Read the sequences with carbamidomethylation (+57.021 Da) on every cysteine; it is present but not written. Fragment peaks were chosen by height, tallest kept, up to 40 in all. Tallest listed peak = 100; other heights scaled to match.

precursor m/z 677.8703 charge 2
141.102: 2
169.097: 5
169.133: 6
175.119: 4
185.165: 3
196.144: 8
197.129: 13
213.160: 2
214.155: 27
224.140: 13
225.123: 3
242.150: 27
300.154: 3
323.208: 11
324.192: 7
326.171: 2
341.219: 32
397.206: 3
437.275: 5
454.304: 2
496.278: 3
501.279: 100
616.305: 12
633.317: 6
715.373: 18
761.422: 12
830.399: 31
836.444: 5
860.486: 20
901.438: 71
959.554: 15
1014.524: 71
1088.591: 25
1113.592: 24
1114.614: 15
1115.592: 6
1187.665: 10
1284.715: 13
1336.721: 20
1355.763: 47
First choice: QLVIADVDPATGR (0.99)
Molecular formula: C58H99N17O20; Bonds covered: 8 of 12; Precursor neutral mass: 1353.726 Da
Peak annotations:
141.102: 2 "int. PA-CO"
169.097: 5 "int. PA"
169.133: 6 "n/a"
175.119: 4 "y1"
185.165: 3 "int. LV-CO"
196.144: 8 "n/a"
197.129: 13 "n/a"
213.160: 2 "int. LV"
214.155: 27 "a2"
224.140: 13 "b2-H2O"
225.123: 3 "b2-NH3"
242.150: 27 "b2"
300.154: 3 "int. IAD"
323.208: 11 "b3-H2O"
324.192: 7 "b3-NH3"
326.171: 2 "n/a"
341.219: 32 "b3"
397.206: 3 "n/a"
437.275: 5 "b4-NH3"
454.304: 2 "b4"
496.278: 3 "n/a"
501.279: 100 "y5"
616.305: 12 "y6"
633.317: 6 "n/a"
715.373: 18 "y7"
761.422: 12 "n/a"
830.399: 31 "y8"
836.444: 5 "b8-H2O"
860.486: 20 "n/a"
901.438: 71 "y9"
959.554: 15 "n/a"
1014.524: 71 "y10"
1088.591: 25 "n/a"
1113.592: 24 "y11"
1114.614: 15 "n/a"
1115.592: 6 "n/a"
1187.665: 10 "n/a"
1284.715: 13 "n/a"
1336.721: 20 "n/a"
1355.763: 47 "n/a"

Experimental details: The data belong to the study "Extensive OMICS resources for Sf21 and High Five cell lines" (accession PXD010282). Organisms in this study: Spodoptera frugiperda and Trichoplusia ni. Sample conditions: strain: High Five; material: cells; extract: tryptic peptides, high pH reversed-phase prefractionated; method: MaxQuant Andromeda peak list, HCD FTMS. The proteins had been digested by trypsin. Peaks come from MaxQuant's processed lists, in which most multiply charged fragments are given as 1+.